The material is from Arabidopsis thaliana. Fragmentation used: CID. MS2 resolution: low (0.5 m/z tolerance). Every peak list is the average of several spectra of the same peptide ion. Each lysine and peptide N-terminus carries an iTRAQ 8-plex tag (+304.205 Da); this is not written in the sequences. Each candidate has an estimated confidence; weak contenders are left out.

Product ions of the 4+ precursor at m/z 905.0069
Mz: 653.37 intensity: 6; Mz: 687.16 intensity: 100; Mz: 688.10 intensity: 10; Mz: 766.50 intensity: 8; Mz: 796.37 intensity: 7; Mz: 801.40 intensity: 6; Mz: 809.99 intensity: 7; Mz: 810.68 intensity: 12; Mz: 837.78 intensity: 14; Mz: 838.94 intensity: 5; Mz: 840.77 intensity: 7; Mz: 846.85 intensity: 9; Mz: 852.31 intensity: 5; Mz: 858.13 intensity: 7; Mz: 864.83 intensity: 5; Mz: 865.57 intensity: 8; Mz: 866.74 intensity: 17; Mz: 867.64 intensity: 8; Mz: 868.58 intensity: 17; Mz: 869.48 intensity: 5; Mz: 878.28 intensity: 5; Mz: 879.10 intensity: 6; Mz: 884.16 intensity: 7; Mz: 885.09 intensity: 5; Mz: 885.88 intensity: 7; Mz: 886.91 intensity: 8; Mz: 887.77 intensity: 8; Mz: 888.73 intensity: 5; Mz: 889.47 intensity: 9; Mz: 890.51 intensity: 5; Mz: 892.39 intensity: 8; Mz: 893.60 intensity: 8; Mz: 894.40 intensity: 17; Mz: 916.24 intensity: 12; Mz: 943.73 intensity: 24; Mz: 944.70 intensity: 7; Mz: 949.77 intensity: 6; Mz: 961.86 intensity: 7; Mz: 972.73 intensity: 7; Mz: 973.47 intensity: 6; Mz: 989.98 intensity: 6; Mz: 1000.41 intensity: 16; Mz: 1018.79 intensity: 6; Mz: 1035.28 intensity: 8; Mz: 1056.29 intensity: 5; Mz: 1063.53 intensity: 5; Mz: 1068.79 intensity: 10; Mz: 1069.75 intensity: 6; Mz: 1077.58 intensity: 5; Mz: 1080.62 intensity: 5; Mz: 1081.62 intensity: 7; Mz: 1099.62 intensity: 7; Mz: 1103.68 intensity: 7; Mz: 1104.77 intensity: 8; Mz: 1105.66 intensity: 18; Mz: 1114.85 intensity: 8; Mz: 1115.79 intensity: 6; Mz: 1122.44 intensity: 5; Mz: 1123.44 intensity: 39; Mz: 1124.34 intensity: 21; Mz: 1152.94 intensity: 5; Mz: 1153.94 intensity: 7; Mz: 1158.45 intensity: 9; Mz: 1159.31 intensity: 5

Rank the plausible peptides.
GYQIVTNGTENHLVLWDLRPLGLTGNK - very strong, 99%

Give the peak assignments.
- b3, 653.37
- y10 2+, 687.16
- b4, 766.50
- y12 2+, 837.78
- y20 3+, 846.85
- b5, 865.57
- b13 2+, 866.74
- y13 2+, 894.40
- b14 2+, 916.24
- y14 2+, 943.73
- y15 2+, 1000.41
- y16 2+, 1068.79
- b7, 1080.62
- y8, 1103.68
- b17 2+, 1123.44

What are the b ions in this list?
b3, b4, b5, b7, b13, b14 and b17.